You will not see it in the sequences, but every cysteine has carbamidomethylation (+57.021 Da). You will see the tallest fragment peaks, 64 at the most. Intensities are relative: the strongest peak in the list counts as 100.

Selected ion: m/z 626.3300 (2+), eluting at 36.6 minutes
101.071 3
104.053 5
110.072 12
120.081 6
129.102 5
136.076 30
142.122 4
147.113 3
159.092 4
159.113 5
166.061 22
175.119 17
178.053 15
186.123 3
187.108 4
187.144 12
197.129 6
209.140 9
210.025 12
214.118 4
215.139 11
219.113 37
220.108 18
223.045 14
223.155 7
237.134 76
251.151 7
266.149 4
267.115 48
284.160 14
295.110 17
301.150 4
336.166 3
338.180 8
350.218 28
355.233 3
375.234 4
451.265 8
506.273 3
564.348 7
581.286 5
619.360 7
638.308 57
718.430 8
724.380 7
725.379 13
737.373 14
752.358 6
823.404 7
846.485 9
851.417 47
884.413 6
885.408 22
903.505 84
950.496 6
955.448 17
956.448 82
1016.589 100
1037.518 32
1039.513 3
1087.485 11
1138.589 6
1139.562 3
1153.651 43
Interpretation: ITSVNVGGMAFR, very strong
PTMs: none
Formula: C54H90N16O16S
Share of listed intensity explained: 22%
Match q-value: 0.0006
Measured neutral mass: 1250.645 Da
Annotated peaks: y6 (638.31) | y8 (851.42) | y10 (1037.52) | y1 (175.12) | y7 (737.37) | b3-18 (284.16) | a2 (187.14) | b2 (215.14) | Imm-F (120.08) | b2-18 (197.13) | y9 (950.50) | y5 (581.29) | Imm-M (104.05) | internal-VGG (214.12) | internal-SVN (301.15)

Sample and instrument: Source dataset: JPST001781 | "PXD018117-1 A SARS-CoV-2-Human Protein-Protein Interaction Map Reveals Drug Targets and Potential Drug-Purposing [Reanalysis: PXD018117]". Tagged SARS-CoV-2 proteins expressed in human cells, affinity purified with interacting host proteins, digested and analysed by LC-MS/MS on a Q Exactive Plus; results processed with MaxQuant. For digestion, trypsin was used. These spectra were measured on Q Exactive Plus.